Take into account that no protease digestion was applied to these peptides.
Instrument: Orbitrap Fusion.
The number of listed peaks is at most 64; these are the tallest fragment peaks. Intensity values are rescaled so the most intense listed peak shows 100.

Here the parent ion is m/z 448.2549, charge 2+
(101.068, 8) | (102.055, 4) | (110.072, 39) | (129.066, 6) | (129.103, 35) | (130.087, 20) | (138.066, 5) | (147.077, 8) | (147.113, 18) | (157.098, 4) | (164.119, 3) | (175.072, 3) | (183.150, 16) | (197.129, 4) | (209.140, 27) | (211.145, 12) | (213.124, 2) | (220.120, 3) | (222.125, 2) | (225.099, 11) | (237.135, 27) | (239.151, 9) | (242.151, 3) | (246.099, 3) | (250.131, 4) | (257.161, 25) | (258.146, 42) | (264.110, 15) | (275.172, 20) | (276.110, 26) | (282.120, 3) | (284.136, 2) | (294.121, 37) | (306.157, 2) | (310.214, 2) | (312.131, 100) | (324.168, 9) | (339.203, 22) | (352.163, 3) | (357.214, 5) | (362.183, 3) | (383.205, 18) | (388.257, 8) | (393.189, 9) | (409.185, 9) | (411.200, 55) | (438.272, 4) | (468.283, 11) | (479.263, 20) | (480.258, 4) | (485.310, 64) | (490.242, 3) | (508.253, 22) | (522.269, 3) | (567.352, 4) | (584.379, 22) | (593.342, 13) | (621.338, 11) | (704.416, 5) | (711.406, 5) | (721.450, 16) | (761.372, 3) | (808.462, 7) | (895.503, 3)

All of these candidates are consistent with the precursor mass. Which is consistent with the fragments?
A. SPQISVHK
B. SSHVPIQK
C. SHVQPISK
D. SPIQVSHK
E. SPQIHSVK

B

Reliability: 0.99
Peak labels: b3 = 312.131, y4 = 485.310, b4 = 411.200, y2-17 = 258.146, Imm-H = 110.072, b3-18 = 294.121, y1-18 = 129.103, internal-HV = 237.135, internal-HV-28 = 209.140, y2-18 = 257.161, internal-PIQ = 339.203, b5 = 508.253, y5 = 584.379, y1-17 = 130.087, y2 = 275.172, y1 = 147.113, a4 = 383.205, internal-PI-28 = 183.150, a6 = 593.342, internal-PI = 211.145, y4-17 = 468.283, b6 = 621.338, internal-SH = 225.099, internal-SHV = 324.168, b4-18 = 393.189, a2 = 147.077, y3 = 388.257, y6-17 = 704.416, a5 = 480.258, internal-VP = 197.129, internal-VPIQ = 438.272, y5-17 = 567.352, internal-IQ = 242.151, parent = 895.503, b5-18 = 490.242, b2 = 175.072, a3 = 284.136, internal-SHV-18 = 306.157, internal-VPI = 310.214